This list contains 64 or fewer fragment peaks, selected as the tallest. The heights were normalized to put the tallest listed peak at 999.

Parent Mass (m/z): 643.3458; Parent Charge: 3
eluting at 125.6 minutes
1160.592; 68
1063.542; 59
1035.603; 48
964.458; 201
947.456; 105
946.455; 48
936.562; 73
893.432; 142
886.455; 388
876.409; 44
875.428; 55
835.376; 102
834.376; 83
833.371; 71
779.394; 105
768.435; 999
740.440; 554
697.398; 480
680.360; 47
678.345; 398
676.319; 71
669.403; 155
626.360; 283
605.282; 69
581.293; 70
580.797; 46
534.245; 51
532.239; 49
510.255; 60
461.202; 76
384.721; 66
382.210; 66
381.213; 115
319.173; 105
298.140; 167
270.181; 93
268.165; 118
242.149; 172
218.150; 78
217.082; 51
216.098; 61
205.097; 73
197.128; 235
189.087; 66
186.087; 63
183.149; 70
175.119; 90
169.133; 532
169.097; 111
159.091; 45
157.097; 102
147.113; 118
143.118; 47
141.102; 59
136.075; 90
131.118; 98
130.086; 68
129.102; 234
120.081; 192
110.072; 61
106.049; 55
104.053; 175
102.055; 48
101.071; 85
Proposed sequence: RLEGLGAAPVANTPAEYAK, 99%
Modified residues: none
Molecular formula: C85H138N24O27
Calculated monoisotopic mass: 1927.0163 Da
Precursor mass error: -0.4 ppm
Explained peaks:
imm. E 102.055
y1-H2O 129.102
y1-NH3 130.086
imm. Y 136.075
internal AP-CO 141.102
y1 147.113
internal AP 169.097
internal PV-CO 169.133
internal AN 186.087
internal PV 197.128
internal NT 216.098
y2 218.150
internal LGA 242.149
internal APV 268.165
internal PAE 298.140
y3 381.213
b3-NH3 382.210
b8^2 384.721
internal PAEY 461.202
y4 510.255
internal PAEYA 532.239
y11^2 580.797
y5 581.293
b6 626.360
a7 669.403
y6 678.345
b7 697.398
a8 740.440
b8 768.435
y7 779.394
y8-H2O 875.428
y8-NH3 876.409
y18^2 886.455
y8 893.432
y9-H2O 946.455
y9-NH3 947.456
b11 1035.603
y10 1063.542
y11 1160.592

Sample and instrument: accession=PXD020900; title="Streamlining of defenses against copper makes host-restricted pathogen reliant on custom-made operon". Sample source (organism): Bordetella bronchiseptica. Conditions of this sample: material: cells; medium: Stainer-Scholte medium. Enzyme: trypsin. Spectra were acquired on Q Exactive.